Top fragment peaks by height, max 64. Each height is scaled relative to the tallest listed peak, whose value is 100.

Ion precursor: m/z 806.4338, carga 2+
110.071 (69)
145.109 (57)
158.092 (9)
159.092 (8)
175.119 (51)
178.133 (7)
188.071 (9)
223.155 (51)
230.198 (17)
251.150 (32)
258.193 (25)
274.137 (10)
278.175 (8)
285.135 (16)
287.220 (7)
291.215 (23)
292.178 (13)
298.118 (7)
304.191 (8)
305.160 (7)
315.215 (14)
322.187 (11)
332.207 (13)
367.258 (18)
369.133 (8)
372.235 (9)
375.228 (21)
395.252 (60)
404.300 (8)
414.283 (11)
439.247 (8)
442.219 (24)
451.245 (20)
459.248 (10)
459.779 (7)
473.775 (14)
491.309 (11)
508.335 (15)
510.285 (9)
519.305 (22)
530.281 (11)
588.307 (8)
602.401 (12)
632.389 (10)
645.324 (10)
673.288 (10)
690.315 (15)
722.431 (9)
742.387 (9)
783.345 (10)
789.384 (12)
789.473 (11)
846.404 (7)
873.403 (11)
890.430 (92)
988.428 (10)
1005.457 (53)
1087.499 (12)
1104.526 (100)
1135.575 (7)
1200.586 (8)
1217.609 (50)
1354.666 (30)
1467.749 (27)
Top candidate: (+144.10)-LHIVDTVC(+57.02)AHFR - secure, 99%
Mods: an iTRAQ 4-plex tag on the N-terminus and carbamidomethylation on C8; Calculated mass: 1610.8473 Da; Precursor error: +3.6 ppm; Share of listed intensity explained: 70%; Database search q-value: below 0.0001; Observed mass: 1610.853 Da
Assigned peaks: 175.119 (y1) | 322.187 (y2) | 459.248 (y3) | 530.281 (y4) | 690.315 (y5) | 789.384 (y6) | 890.430 (y7) | 1005.457 (y8) | 1104.526 (y9) | 1217.609 (y10) | 1354.666 (y11) | 258.193 (b1) | 395.252 (b2) | 508.335 (b3) | 722.431 (b5) | 158.092 (y1-NH3) | 305.160 (y2-NH3) | 442.219 (y3-NH3) | 673.288 (y5-NH3) | 873.403 (y7-NH3) | 988.428 (y8-NH3) | 1087.499 (y9-NH3) | 1200.586 (y10-NH3) | 230.198 (a1) | 367.258 (a2) | 223.155 (internal-HI-CO) | 251.150 (internal-HI) | 285.135 (internal-HF) | 369.133 (internal-C(+57.02)AH) | 110.071 (imm(H)) | 145.109 (whole tag)

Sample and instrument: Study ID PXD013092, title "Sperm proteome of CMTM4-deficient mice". Sample from Mus musculus. Recorded for this sample: material: sperm; itraq mix: Cmtm4 knockout and wild type. Proteins were digested with trypsin. Instrument: Q Exactive.